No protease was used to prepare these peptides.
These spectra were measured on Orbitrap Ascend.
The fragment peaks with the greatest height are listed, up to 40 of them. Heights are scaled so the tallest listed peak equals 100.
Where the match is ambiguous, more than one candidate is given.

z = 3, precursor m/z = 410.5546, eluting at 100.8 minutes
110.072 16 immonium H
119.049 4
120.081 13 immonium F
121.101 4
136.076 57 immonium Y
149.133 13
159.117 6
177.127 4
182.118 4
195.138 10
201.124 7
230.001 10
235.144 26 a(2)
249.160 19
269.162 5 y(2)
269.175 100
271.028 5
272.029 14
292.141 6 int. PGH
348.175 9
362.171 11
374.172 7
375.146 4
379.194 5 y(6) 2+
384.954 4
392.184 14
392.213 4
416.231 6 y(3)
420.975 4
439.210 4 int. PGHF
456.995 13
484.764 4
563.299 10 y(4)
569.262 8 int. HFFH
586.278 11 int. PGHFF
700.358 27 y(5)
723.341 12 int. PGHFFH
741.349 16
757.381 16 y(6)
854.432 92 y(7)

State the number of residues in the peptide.
Number of residues: 10.

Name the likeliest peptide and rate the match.
VYLPGHFFHL
Posterior probability: 99%

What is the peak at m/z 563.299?
The signal at m/z 563.299 is annotated y(4): the last 4 residues (FFHL), charge 1+.

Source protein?
Gamma-secretase-activating protein (GSAP, A4D1B5), residues 348 to 357.

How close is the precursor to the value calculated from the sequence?
Since the calculated m/z is 410.5537, the error works out to +2.2 ppm.

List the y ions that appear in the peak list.
y2, y3, y4, y5, y6 and y7.